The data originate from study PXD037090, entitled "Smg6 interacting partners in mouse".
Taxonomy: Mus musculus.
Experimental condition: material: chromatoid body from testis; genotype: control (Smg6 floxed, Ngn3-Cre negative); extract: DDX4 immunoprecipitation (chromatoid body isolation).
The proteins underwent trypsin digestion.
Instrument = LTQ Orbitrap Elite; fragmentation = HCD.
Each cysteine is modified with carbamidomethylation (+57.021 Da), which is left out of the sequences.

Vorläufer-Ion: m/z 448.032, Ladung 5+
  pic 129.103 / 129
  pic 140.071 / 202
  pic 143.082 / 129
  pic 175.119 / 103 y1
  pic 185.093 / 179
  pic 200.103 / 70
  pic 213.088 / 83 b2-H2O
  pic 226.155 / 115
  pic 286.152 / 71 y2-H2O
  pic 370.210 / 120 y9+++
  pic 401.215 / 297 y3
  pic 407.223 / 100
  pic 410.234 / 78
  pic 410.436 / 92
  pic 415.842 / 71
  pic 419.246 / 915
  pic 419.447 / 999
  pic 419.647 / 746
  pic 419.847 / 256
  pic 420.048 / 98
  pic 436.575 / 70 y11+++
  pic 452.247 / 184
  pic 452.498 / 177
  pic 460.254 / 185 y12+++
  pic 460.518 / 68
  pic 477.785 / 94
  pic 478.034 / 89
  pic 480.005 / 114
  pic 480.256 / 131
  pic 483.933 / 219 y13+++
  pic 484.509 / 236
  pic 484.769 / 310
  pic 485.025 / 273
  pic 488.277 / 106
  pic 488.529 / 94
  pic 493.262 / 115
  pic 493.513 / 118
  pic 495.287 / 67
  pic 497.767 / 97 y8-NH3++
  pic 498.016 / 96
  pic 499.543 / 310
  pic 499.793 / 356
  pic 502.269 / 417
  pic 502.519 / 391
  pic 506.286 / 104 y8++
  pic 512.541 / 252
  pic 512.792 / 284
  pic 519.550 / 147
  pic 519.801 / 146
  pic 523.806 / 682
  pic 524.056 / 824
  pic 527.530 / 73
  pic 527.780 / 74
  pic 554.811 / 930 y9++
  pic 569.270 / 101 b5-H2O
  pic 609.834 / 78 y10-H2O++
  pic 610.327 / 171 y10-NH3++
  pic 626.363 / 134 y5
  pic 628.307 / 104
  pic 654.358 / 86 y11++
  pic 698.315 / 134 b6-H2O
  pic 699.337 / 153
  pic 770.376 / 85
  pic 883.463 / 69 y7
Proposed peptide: ETAEREAAAAQPKEQPKPER [0.90]
Calculated monoisotopic mass: 2235.1244 Da
Backbone bonds with an ion: 9 of 19
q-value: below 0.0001
Protein's organism: Mus musculus
Observed mass: 2235.124 Da